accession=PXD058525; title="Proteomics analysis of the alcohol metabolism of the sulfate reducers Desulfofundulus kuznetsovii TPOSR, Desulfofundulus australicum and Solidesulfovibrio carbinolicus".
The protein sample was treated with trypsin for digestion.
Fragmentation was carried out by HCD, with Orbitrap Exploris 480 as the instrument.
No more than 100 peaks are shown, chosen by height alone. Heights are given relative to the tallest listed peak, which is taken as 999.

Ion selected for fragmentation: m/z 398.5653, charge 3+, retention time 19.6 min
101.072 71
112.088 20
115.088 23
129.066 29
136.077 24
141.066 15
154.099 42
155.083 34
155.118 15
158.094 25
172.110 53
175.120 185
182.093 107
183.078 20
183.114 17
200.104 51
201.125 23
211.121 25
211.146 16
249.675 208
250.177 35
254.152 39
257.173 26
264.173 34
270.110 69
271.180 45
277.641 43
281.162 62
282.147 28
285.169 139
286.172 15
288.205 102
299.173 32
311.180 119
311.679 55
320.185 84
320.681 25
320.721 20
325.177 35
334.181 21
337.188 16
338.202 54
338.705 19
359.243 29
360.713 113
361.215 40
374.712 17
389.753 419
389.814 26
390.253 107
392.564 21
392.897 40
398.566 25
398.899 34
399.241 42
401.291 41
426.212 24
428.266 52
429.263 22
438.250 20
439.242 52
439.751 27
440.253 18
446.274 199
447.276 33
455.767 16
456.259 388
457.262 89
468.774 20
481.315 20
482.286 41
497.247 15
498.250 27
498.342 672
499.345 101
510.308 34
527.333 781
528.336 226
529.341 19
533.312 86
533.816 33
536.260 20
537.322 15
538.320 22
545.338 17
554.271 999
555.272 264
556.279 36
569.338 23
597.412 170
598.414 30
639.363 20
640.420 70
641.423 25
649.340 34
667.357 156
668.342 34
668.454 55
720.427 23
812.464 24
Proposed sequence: GARPGDLVS(-18.01)AIR
Probability correct: 45%
Measured neutral mass: 1192.674 Da
Interpreted peaks:
  101.072 a2
  112.088 imm(R-NH3)
  129.066 b2
  141.066 int. S(-18.01)A
  155.083 int. PG
  158.094 y1-NH3
  175.120 y1
  211.121 b5-H2O 2+
  254.152 int. S(-18.01)AI
  257.173 a3
  264.173 y5 2+
  270.110 int. PGD
  271.180 y2-NH3
  277.641 b6 2+
  285.169 b3
  286.172 b3 isotope
  288.205 y2
  325.177 b7-H2O 2+
  334.181 b7 2+
  359.243 y3
  374.712 b8-H2O 2+
  392.564 p-H2O 3+
  392.897 p-NH3 3+
  398.566 p 3+
  398.899 p 3+ isotope
  426.212 int. RPGD
  428.266 y4
  439.242 b5
  510.308 y5-NH3
  527.333 y5
  528.336 y5 isotope
  529.341 y5 2nd isotope
  533.312 y10 2+
  533.816 y10 2+ isotope
  536.260 b6-H2O
  554.271 b6
  555.272 b6 isotope
  556.279 b6 2nd isotope
  639.363 a7
  640.420 y6
  641.423 y6 isotope
  649.340 b7-H2O
  667.357 b7
  812.464 y8